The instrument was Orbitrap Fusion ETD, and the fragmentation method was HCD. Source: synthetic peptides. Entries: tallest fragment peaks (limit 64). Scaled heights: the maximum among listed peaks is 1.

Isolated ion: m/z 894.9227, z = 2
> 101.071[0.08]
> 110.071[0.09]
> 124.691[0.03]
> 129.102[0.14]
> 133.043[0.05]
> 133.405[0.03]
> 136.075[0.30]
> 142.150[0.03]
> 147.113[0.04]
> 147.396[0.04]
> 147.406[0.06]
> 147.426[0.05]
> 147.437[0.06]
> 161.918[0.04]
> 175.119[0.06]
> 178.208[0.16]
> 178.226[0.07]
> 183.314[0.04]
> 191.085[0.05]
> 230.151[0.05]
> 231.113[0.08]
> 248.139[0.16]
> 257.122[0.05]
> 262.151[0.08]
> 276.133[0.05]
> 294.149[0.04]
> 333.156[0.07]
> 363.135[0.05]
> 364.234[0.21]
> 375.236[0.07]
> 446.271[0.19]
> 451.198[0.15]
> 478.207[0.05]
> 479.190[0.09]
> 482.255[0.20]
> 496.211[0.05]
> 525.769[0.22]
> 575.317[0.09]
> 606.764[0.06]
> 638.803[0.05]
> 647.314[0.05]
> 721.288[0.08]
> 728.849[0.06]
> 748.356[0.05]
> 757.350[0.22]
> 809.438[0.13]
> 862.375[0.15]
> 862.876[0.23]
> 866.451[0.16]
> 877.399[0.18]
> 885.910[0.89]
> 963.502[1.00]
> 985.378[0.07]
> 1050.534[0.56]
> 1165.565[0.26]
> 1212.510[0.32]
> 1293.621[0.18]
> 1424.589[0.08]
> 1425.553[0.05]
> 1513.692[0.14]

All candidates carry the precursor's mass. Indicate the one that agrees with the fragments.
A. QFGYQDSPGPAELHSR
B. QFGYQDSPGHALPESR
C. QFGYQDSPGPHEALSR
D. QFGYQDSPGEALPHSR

Choose C, QFGYQDSPGPHEALSR.

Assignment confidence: 0.99
Marked peaks: 101.071 a1 | 110.071 H immonium | 136.075 Y immonium | 175.119 y1 | 248.139 a2 | 262.151 y2 | 276.133 b2 | 333.156 b3 | 375.236 y3 | 446.271 y4 | 478.207 b4-H2O | 479.190 b4-NH3 | 482.255 y9++ | 496.211 b4 | 525.769 y10++ | 575.317 y5 | 638.803 y12-NH3++ | 647.314 y12++ | 721.288 b6-H2O | 728.849 y13++ | 748.356 y14-H2O++ | 757.350 y14++ | 809.438 y7 | 866.451 y8 | 885.910 prec-H2O++ | 963.502 y9 | 1050.534 y10 | 1165.565 y11 | 1293.621 y12 | 1513.692 y14